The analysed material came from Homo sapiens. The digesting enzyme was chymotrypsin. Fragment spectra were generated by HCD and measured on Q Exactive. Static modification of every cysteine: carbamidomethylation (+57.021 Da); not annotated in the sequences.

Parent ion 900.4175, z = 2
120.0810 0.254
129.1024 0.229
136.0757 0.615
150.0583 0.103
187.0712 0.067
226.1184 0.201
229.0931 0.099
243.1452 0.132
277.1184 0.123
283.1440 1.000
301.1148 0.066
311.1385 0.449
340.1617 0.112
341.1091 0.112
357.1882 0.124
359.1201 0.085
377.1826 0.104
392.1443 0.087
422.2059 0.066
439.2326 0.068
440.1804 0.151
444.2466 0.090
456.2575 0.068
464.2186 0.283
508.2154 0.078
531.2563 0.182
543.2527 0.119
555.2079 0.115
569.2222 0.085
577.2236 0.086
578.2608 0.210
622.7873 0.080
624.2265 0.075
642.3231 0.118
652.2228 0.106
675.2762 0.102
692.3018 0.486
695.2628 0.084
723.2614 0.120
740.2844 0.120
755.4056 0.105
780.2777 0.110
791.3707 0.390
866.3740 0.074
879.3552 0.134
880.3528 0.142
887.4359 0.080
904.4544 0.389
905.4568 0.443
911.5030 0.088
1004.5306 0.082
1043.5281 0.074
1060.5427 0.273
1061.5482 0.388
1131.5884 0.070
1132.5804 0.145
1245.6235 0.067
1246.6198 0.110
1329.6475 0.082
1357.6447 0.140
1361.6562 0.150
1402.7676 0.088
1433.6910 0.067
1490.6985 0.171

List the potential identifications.
YFEDNAGVIVNNKGEM
Chance of being right: 0.99

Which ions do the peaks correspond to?
imm. F 120.0810
imm. Y 136.0757
y1 150.0583
internal-GE 187.0712
internal-NN 229.0931
internal-NK 243.1452
internal-FE 277.1184
a2 283.1440
internal-DNA 301.1148
b2 311.1385
internal-EDN-H2O 341.1091
internal-NNK 357.1882
internal-EDN 359.1201
internal-FED 392.1443
b3 440.1804
internal-VNNK 456.2575
y4 464.2186
b4 555.2079
y5 578.2608
b5-NH3 652.2228
y6-NH3 675.2762
y6 692.3018
b6-NH3 723.2614
b6 740.2844
b7-NH3 780.2777
y7 791.3707
b8-NH3 879.3552
b8-NH3 isotope 880.3528
y8-NH3 887.4359
y8 904.4544
y8 isotope 905.4568
y10 1060.5427
y11 1131.5884
y12 1245.6235

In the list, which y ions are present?
y1, y4, y5, y6, y7, y8, y10, y11 and y12.

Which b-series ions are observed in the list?
b2, b3, b4 and b6.

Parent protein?
Large ribosomal subunit protein uL14 (RPL23, P62829), residues 97 to 112.

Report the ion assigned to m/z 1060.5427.
m/z 1060.5427 corresponds to y10, i.e. the last 10 residues (GVIVNNKGEM), charge 1+.